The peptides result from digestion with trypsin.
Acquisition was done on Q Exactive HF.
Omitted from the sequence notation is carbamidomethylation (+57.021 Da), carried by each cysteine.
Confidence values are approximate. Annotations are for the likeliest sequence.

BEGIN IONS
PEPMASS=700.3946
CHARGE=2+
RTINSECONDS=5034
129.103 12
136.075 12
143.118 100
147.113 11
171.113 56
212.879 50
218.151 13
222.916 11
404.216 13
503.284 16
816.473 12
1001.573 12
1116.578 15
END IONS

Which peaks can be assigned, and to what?
a2 143.12
b2 171.11
y5 503.28
y11 1116.58
y2 218.15
y4 404.22
y1-18 129.10
y10 1001.57
y8 816.47
y1 147.11

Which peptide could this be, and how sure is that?
1) GLLDGQTVIVDAAK	99%